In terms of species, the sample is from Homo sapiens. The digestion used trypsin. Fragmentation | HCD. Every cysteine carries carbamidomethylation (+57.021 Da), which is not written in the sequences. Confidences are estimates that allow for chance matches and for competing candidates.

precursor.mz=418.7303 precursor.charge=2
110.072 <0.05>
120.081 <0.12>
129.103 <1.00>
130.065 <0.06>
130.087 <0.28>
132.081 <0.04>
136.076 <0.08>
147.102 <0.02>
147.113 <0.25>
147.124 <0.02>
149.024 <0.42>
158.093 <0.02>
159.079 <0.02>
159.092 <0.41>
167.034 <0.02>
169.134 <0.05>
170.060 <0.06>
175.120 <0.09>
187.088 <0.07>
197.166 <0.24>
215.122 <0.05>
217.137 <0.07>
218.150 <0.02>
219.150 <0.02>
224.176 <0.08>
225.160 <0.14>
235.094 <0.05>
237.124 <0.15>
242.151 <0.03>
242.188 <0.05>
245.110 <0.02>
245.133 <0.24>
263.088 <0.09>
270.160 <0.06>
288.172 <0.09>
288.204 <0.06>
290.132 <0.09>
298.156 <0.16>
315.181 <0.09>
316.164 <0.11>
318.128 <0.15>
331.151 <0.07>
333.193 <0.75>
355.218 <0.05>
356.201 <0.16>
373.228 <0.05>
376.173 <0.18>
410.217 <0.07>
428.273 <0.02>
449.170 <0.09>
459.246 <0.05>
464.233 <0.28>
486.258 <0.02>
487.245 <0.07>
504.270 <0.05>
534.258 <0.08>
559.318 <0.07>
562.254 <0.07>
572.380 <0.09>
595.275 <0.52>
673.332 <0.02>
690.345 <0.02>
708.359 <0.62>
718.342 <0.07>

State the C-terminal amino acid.
It is lysine (K).

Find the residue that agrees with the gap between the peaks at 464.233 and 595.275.
Difference 131.042, in line with methionine (M) (residue mass 131.040).

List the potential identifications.
KLMMWK (confidence 99%)

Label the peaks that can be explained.
y1 +K at 147.113, y2 +W at 333.193, y3 +M at 464.233, y4 +M at 595.275, y5 +L at 708.359, b2 +KL at 242.188, b3 +M at 373.228, b4 +M at 504.270, b5 +W at 690.345, y1-H2O at 129.103, y1-NH3 at 130.087, y2-H2O at 315.181, y2-NH3 at 316.164, b2-H2O at 224.176, b2-NH3 at 225.160, b3-H2O at 355.218, b3-NH3 at 356.201, b4-H2O at 486.258, b4-NH3 at 487.245, parent-NH3++ at 410.217, int(LM-CO) at 217.137, int(MM-CO) at 235.094, int(LM) at 245.133, int(MM) at 263.088, int(MW-CO) at 290.132, int(MW) at 318.128, int(LMM) at 376.173, int(MMW) at 449.170, int(LMMW) at 562.254, Imm-W at 159.092

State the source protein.
Double-strand-break repair protein rad21 homolog (RAD21, O60216), residues 359 to 364.

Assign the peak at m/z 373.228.
The peak at m/z 373.228 is b3: the first 3 residues (KLM), charge 1+.

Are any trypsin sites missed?
Cleavage was missed after K1, for a total of 1.